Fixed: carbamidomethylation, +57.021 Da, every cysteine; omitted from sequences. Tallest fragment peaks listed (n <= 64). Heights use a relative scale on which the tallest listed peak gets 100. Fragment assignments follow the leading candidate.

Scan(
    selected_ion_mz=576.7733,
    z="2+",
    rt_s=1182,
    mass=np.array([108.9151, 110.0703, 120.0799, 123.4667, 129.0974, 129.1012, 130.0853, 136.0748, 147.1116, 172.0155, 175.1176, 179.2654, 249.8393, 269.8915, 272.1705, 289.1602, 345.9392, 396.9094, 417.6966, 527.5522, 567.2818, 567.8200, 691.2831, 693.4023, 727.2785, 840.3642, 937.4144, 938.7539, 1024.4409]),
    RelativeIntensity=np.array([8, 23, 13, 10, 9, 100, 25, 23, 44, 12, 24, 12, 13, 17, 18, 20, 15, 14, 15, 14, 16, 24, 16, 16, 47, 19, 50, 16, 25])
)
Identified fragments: 175.12 -> y1 | 289.16 -> y2 | 727.28 -> y5 | 840.36 -> y6 | 937.41 -> y7 | 1024.44 -> y8 | 136.07 -> imm Y
Proposed peptide: KSPIYCDNR [almost certain]
Elemental formula: C48H77N15O16S
Precursor mass error: -6.3 ppm
Organism: Flavobacterium johnsoniae
Order taken from the database: Y5-D7

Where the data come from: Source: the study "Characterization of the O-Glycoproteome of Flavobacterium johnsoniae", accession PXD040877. organism=Flavobacterium johnsoniae UW101. Peptides were generated by digestion with trypsin. MS/MS acquired on Orbitrap Fusion Lumos.